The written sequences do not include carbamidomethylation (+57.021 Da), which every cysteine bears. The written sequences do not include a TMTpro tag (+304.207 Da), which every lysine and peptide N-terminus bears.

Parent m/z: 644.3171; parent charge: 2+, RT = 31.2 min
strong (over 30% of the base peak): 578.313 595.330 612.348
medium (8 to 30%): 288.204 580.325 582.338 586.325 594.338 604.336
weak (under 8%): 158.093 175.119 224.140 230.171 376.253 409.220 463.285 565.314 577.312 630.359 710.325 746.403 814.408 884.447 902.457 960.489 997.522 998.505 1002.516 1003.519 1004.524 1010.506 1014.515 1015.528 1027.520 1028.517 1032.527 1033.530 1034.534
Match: ASDPASS(+79.97)LR
Estimated confidence: likely, 80%
Next best: ASDPAS(+79.97)SLR - long shot, 20%
The doubt is over which residue is modified.
Organism: Homo sapiens | Measured neutral mass: 1286.620 Da
Ion assignments (top candidate): p-H3PO4^2 595.33, b3 578.31, y6-H3PO4 612.35, y2 288.20, y1 175.12, b5 746.40, y6 710.33, b7-H3PO4 902.46, b1 376.25, y1-NH3 158.09, b2 463.29, y8-H3PO4 814.41

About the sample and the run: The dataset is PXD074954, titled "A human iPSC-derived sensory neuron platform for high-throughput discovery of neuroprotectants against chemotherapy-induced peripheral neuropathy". Material from Homo sapiens was analysed. Sample conditions: run type: fraction series; extract: Fe-NTA phosphopeptide enrichment; fraction: 19. Protein digestion was performed with trypsin. The instrument in this experiment was Orbitrap Ascend; ions were fragmented by HCD.